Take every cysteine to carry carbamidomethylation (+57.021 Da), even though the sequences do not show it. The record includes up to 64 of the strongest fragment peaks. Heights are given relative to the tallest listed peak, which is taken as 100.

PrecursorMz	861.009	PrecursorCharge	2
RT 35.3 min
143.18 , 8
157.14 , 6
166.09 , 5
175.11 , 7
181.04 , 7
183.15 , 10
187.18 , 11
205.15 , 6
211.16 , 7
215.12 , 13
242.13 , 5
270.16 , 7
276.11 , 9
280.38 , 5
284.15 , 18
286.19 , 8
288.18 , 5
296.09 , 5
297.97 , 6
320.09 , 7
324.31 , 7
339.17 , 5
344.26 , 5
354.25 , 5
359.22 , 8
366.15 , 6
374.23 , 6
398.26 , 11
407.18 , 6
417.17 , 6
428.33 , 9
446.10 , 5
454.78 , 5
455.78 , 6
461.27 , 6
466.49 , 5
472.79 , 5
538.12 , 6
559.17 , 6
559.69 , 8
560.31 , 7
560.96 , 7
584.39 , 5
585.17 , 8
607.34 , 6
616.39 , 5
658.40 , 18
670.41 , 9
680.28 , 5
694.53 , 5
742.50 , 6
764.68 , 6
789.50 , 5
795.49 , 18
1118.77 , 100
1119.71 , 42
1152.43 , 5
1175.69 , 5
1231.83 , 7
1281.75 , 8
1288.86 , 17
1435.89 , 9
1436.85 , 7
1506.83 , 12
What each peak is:
| m/z | ion |
|---|---|
| 157.14 | y1-H2O |
| 175.11 | y1 |
| 187.18 | a2 |
| 215.12 | b2 |
| 428.33 | y4-H2O |
| 454.78 | y8 2+ |
| 559.69 | y10 2+ |
| 616.39 | y11 2+ |
| 658.40 | y6 |
| 795.49 | y7 |
| 1118.77 | y10 |
| 1119.71 | y10 isotope |
| 1231.83 | y11 |
| 1288.86 | y12 |
| 1435.89 | y13 |
| 1436.85 | y13 isotope |
| 1506.83 | y14 |
Peptide candidates: {"TLAFGLPILHVLAAER": "confident, 99%"}
PTMs: none | Elemental formula: C81H133N21O20 | Bond coverage: 9 of 15 | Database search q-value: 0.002 | Protein match: ATP-dependent RNA helicase (CHLRE_01g022350v5, A0A2K3E676) | Measured neutral mass: 1720.003 Da | Residues the ladder does not order: T1-L2, P7-I8, V11-E15

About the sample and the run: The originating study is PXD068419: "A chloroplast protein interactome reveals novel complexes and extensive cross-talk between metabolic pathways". Organism of origin: Chlamydomonas reinhardtii. Sample details: material: cells; genotype: expressing Venus-3xFLAG-tagged chloroplast protein; treatment: anti-FLAG affinity purification; medium: TP medium, air bubbling, 150 umol photons m-2 s-1 light; extract: FLAG pull-down eluate, in-gel tryptic digest. The protease here was trypsin. Spectra were acquired on Orbitrap Fusion Lumos. Fragment masses are of low resolution, good to about 0.5 m/z.